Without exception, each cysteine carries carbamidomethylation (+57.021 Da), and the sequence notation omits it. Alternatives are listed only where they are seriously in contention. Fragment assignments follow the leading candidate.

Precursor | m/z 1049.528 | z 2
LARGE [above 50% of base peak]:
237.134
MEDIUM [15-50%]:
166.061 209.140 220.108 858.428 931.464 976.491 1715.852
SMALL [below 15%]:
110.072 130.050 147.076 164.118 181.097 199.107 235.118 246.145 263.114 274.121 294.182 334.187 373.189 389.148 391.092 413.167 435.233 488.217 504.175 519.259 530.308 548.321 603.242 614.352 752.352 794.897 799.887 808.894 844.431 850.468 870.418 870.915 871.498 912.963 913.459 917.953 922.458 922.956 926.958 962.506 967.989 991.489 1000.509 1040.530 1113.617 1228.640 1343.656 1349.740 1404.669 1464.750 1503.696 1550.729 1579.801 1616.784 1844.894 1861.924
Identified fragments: 147.076 [y1 +Q]; 246.145 [y2 +V]; 519.259 [y4 +CL]; 1550.729 [y13]; 1861.924 [y16 +PTL]; 931.464 [y16^2+]; 237.134 [b2 +VH]; 334.187 [b3 +P]; 435.233 [b4 +T]; 548.321 [b5 +L]; 850.468 [b8 +SSK]; 1349.740 [b12]; 1579.801 [b14 +DD]; 870.418 [b15^2+ +C]; 926.958 [b16^2+ +L]; 976.491 [b17^2+ +V]; 130.050 [y1-NH3]; 1844.894 [y16-NH3]; 922.458 [y16-H2O^2+]; 922.956 [y16-NH3^2+]; 991.489 [y17-NH3^2+]; 530.308 [b5-H2O]; 917.953 [b16-H2O^2+]; 967.989 [b17-NH3^2+]; 209.140 [a2]; 1040.530 [precursor-H2O^2+]; 181.097 [internal PT-H2O]; 199.107 [internal PT]; 235.118 [internal HP]; 274.121 [internal CL]; 373.189 [internal CLV]; 389.148 [internal DCL]; 391.092 [internal DDC]; 488.217 [internal DCLV]; 504.175 [internal IDDC]; 614.352 [internal PTLSSK]; 110.072 [imm(H)]; 870.915 [b15^2+ 13C]
Matches:
* VHPTLSSKEKEIDDCLVQ (confidence 99%)
Calculated mass: 2097.0412 Da
Intensity explained: 60%
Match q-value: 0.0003
From protein: Receptor expression-enhancing protein 1 (REEP1, Q9H902)
Organism: Homo sapiens
Order taken from the database: V1-H2, S6-K8, E9-I12

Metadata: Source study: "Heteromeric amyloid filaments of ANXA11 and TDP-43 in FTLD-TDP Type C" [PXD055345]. The sample derives from Homo sapiens. Conditions of this sample: material: prefrontal cortex, sarkosyl-insoluble filament extract; clinical group: FTLD-TDP type C; extract: sarkosyl-insoluble, chymotrypsin digest; fraction: 2. Protease: chymotrypsin. Tandem mass spectra were obtained on Q Exactive Plus by means of HCD fragmentation.